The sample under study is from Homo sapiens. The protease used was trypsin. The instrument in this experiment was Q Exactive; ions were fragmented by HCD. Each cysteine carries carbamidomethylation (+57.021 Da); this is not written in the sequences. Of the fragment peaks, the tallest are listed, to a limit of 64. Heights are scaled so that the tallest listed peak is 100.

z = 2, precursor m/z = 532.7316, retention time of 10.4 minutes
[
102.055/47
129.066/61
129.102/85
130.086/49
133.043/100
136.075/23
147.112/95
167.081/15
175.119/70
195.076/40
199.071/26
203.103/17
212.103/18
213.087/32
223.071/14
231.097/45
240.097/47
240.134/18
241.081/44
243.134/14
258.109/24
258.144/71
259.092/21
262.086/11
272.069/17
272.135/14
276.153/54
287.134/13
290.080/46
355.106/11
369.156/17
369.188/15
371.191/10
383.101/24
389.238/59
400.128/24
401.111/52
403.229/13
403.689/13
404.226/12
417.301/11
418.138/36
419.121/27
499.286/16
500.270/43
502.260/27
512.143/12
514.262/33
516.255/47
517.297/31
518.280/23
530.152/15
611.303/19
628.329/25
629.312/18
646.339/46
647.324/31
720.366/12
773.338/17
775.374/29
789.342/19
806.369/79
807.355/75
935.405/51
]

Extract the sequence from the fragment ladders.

The precursor ion at m/z 532.7316 carries charge 2+, so its neutral mass is 1063.449 Da.

From a start of water plus a proton (19.018), the y ions read from the C-terminal end:
y1 147.112: +128.094 = K
y2 276.153: +129.041 = E
y3 389.238: +113.085 = L/I
y4 518.280: +129.042 = E
y5 647.324: +129.044 = E
y6 775.374: +128.050 = Q
What remains between the final y ion and the whole peptide (MH+)? 289.08 = a gap consistent with C(+57.02) + E

b ladder as read from the N-terminus, with a proton (1.007) as the base:
b2 290.080: +289.073 = a gap consistent with C(+57.02) + E
b3 418.138: +128.058 = Q

From these steps alone: [289.073 Da]QEELEK. Any L could be I.

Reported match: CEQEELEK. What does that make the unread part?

- C[Carbamidomethyl]E: calculated 289.073, observed 289.073
Its calculated mass is 1063.449 Da, and the precursor gives 1063.449.

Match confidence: 0.99
Ion assignments: 147.112 = y1, 276.153 = y2, 389.238 = y3, 518.280 = y4, 647.324 = y5, 775.374 = y6, 290.080 = b2, 418.138 = b3, 129.102 = y1-H2O, 130.086 = y1-NH3, 258.144 = y2-H2O, 500.270 = y4-H2O, 629.312 = y5-H2O, 272.069 = b2-H2O, 400.128 = b3-H2O, 401.111 = b3-NH3, 530.152 = b4-NH3, 133.043 = a1, 262.086 = a2, 102.055 = imm(E)